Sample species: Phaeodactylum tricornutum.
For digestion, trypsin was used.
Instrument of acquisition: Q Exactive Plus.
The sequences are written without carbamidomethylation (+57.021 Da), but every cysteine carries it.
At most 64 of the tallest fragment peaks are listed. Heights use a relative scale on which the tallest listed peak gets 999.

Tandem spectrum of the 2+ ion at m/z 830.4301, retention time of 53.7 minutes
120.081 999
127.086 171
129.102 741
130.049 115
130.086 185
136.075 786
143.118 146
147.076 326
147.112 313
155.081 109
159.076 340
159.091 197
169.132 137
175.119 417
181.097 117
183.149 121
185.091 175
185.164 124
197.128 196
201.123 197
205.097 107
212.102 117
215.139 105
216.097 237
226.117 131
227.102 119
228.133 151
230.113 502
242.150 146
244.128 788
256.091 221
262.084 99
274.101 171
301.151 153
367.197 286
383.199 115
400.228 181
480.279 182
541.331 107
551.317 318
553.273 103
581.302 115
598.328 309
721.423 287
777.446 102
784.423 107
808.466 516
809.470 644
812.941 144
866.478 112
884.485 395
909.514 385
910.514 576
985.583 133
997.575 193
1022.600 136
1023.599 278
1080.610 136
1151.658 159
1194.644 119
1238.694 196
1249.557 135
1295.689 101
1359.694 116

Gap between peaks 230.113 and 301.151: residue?
That is a gap of 71.038, so it matches alanine (A) (residue mass 71.037).

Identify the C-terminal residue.
K, that is, lysine.

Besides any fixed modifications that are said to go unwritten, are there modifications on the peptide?
Yes, the peptide carries oxidation on M7.

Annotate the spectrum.
147.112  y1 +K
367.197  y3 +GY
480.279  y4 +L
551.317  y5 +A
721.423  y7 +GI
884.485  y8 +Y
997.575  y9 +I
1359.694  y12 +TNM[Oxidation]
159.076  b2 +TG
230.113  b3 +A
301.151  b4 +A
129.102  y1-H2O
130.086  y1-NH3
1080.610  y10-CH4SO
1194.644  y11-CH4SO
1295.689  y12-CH4SO
212.102  b3-H2O
226.117  internal AAT-H2O
242.150  internal GIA
244.128  internal AAT
136.075  imm. Y

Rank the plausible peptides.
TGAATNM[Oxidation]IYGIALGYK
ID confidence: 90%
Probably co-isolated: DGTFSQITPLPTPQR, charge 2, m/z 829.43; its peaks: y1 175.119, b3 274.101, y3 400.228, y5 598.328, y7 808.466, y8 909.514, y9 1022.600